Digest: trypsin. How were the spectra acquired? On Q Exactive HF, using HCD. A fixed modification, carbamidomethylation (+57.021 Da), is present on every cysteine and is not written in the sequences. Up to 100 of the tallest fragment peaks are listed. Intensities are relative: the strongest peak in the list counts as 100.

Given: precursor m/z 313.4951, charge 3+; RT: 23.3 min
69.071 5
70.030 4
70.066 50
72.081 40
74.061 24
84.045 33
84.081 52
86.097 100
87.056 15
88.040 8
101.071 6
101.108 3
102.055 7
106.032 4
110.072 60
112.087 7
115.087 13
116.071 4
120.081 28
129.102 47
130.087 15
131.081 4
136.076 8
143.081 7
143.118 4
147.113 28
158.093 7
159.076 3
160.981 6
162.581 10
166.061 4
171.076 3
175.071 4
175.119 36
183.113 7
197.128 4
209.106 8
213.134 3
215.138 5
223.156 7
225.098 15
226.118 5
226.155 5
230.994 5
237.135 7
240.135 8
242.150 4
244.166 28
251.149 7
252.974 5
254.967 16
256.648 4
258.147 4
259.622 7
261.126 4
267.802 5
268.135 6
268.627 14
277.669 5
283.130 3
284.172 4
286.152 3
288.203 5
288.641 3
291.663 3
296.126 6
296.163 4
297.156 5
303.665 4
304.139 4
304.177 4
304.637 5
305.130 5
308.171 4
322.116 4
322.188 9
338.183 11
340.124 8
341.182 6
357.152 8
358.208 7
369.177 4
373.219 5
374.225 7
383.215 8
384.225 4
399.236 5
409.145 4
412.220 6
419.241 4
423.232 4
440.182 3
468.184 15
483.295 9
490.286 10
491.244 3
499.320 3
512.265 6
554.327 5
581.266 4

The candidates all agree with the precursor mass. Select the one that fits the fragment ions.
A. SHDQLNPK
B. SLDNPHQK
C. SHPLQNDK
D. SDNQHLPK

Option: A; peptide: SHDQLNPK. Match counts for b and y ions: 8 for A, 2 for B, 3 for C and 3 for D.

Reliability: 0.99
Matched peaks: imm(P) = 70.066, y_1(2+) = 74.061, imm(Q-NH3) = 84.045, imm(K-NH3) = 84.081, imm(L/I) = 86.097, imm(N) = 87.056, imm(D) = 88.040, imm(Q) = 101.071, imm(K) = 101.108, imm(H) = 110.072, y_1-H2O = 129.102, y_1-NH3 = 130.087, y_1 = 147.113, b_2 = 225.098, y_2-H2O = 226.155, y_2 = 244.166, y_5-NH3(2+) = 291.663, b_3-H2O = 322.116, b_3 = 340.124, y_3-NH3 = 341.182, y_3 = 358.208, b_4 = 468.184, b_5 = 581.266